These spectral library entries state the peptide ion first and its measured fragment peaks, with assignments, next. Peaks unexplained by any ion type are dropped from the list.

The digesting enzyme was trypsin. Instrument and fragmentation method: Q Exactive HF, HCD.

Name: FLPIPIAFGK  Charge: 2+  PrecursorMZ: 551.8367
120.081 100 imm. F
129.102 3 y(1)-H2O
147.113 3 y(1)
183.149 77 int(LP-CO)
186.123 2 y(2)-H2O
204.135 4 y(2)
211.144 28 int(LP)
233.165 48 a(2)
261.159 9 b(2)
282.182 9 int(PIA)
308.198 3 int(PIP)
351.201 8 y(3)
358.211 2 b(3)
422.238 10 y(4)
429.252 4 int(PIAF)
492.315 1 int(PIPIA)
535.326 2 y(5)
632.376 40 y(6)
745.455 2 y(7)
842.515 8 y(8)
How sure: 0.99

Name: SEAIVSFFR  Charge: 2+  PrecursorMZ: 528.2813
120.081 42 imm. F
157.134 30 int(AI-CO)
158.092 6 y(1)-NH3
159.112 2 int(VS-CO)
169.097 2 int(VS-H2O)
173.092 3 int(EA-CO)
175.119 26 y(1)
185.129 14 int(AI)
185.164 11 int(IV-CO)
187.108 3 int(VS)
189.087 71 a(2)
199.072 2 b(2)-H2O
201.087 3 int(EA)
207.113 3 int(SF-CO)
213.160 5 int(IV)
217.082 100 b(2)
235.109 5 int(SF)
267.149 3 int(FF-CO)
270.108 4 b(3)-H2O
288.119 55 b(3)
295.143 2 int(FF)
305.159 10 y(2)-NH3
322.187 5 y(2)
373.209 4 a(4)
401.205 4 b(4)
452.230 4 y(3)-NH3
469.258 6 y(3)
500.275 2 b(5)
539.257 4 y(4)-NH3
556.288 35 y(4)
637.347 3 y(5)-H2O
638.333 4 y(5)-NH3
655.356 63 y(5)
768.442 22 y(6)
839.478 40 y(7)
How sure: 0.99

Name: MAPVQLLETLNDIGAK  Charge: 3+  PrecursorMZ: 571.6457
129.066 7 int(GA)
129.102 25 y(1)-H2O
130.086 17 y(1)-NH3
147.113 36 y(1)
169.097 6 int(AP)
169.133 68 int(PV-CO)
175.090 100 a(2)
187.144 38 int(TL-CO)
197.128 39 int(PV)
199.181 13 int(LL-CO)
201.123 4 y(2)-NH3
203.084 40 b(2)
214.155 23 int(QL-CO)
215.138 18 int(TL)
218.151 13 y(2)
227.176 7 int(LL)
228.135 10 int(VQ)
230.078 11 int(ND)
242.150 10 int(QL)
243.135 13 int(LE)
268.166 4 int(APV)
275.171 68 y(3)
286.139 6 int(DIG)
300.141 7 b(3)
325.188 99 int(PVQ)
343.162 13 int(LND)
344.183 4 int(LET)
355.235 5 int(QLL)
388.256 41 y(4)
396.224 6 int(APVQ)
399.207 9 b(4)
416.230 5 y(8)^2+
438.272 44 int(PVQL)
503.284 16 y(5)
527.266 27 b(5)
551.354 12 int(PVQLL)
612.355 6 a(6)
617.326 52 y(6)
640.349 41 b(6)
680.401 7 int(PVQLLE)
730.409 23 y(7)
831.456 27 y(8)
942.494 11 y(9)-H2O
960.493 23 y(9)
How sure: 0.99

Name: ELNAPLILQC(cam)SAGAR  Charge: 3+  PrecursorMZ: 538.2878
129.066 17 int(AG)
131.081 6 int(SA-CO)
133.043 23 imm. C(cam)
141.065 13 int(SA-H2O)
141.102 11 int(AP-CO)
158.092 27 y(1)-NH3
159.076 9 int(SA)
169.097 8 int(AP)
175.119 63 y(1)
183.149 63 int(PL-CO)
186.088 9 int(NA)
199.180 27 int(LI-CO)
200.140 7 int(LN-CO)
211.144 69 int(PL)
215.139 66 a(2)
225.124 27 b(2)-H2O
227.177 9 int(LI)
228.135 11 int(LN)
242.150 28 int(LQ)
243.132 16 b(2)
282.182 6 int(APL)
283.142 12 int(NAP)
286.150 10 y(3)-NH3
289.097 7 int(QC(cam))
303.177 28 y(3)
324.228 36 int(PLI)
339.166 60 b(3)-H2O
357.177 23 b(3)
374.214 34 y(4)
396.226 5 int(LNAP)
410.202 28 b(4)-H2O
428.212 20 b(4)
461.247 67 y(5)
507.258 9 b(5)-H2O
508.239 5 b(5)-NH3
525.269 10 b(5)
604.253 9 y(6)-NH3
620.338 8 b(6)-H2O
621.270 100 y(6)
638.355 15 b(6)
731.326 6 y(7)-H2O
732.308 36 y(7)-NH3
749.334 68 y(7)
751.431 11 b(7)
845.402 5 y(8)-NH3
862.417 51 y(8)
975.503 17 y(9)
1088.590 6 y(10)
How sure: 0.99

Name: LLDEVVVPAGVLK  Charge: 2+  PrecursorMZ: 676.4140
129.102 59 y(1)-H2O
130.086 21 y(1)-NH3
147.113 37 y(1)
199.181 80 a(2)
226.120 10 int(PAG)
227.176 30 b(2)
228.135 14 int(AGV)
260.197 15 y(2)
325.187 27 int(VPAG)
342.203 27 b(3)
344.146 28 int(DEV)
358.162 14 int(LDE)
416.289 9 y(4)
438.274 14 int(PAGVL)
457.229 12 int(LDEV)
471.246 13 b(4)
570.318 6 b(5)
584.378 100 y(6)
683.447 35 y(7)
782.517 44 y(8)
881.590 17 y(9)
1010.632 8 y(10)
1125.649 24 y(11)
How sure: 0.99